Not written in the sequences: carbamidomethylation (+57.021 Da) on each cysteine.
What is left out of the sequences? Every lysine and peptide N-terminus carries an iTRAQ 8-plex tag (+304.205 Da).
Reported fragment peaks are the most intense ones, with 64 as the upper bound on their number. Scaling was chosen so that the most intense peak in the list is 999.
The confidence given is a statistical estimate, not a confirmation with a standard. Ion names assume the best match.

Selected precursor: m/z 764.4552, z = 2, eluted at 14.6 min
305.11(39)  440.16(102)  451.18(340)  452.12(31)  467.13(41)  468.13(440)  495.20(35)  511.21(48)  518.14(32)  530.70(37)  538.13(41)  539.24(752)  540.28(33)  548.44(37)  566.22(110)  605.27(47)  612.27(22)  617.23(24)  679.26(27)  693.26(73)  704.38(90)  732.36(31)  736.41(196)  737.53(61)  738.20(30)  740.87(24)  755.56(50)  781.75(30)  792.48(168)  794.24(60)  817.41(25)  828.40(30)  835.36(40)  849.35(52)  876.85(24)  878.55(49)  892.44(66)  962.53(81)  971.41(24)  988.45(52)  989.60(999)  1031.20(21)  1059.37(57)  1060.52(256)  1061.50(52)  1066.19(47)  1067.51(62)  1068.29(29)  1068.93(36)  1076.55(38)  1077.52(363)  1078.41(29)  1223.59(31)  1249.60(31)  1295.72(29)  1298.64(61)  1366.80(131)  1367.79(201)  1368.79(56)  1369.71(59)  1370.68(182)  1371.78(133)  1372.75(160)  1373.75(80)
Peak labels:
451.18 y1 +K
566.22 y2 +D
679.26 y3 +I
736.41 y4 +G
835.36 y5 +V
892.44 y6 +G
989.60 y7 +P
495.20 y7++
1060.52 y8 +A
530.70 y8++
468.13 b1 +Y
539.24 b2 +A
693.26 b4 +PG
792.48 b5 +V
849.35 b6 +G
962.53 b7 +I
1077.52 b8 +D
817.41 y5-H2O
971.41 y7-H2O
440.16 a1
511.21 a2
452.12 y1 isotope
540.28 b2 isotope
737.53 y4 isotope
1061.50 y8 isotope
1078.41 b8 isotope
First choice: YAPGVGIDK
Certainty: 99%
Modifications: only the fixed ones
Chemical formula: C56[13C]14H114N16[15N]2O19
Monoisotopic mass: 1526.8918 Da
Error: +2.6 ppm
Cleavages seen: 8 of 8
Protein's organism: Saccharomyces cerevisiae
Neutral mass: 1526.896 Da
Order taken from the database: none

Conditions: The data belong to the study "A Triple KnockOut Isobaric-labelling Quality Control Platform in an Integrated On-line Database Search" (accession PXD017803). organism=Saccharomyces cerevisiae. Digestion: trypsin. Spectra were acquired by CID fragmentation. Fragment m/z values are accurate only to about 0.5.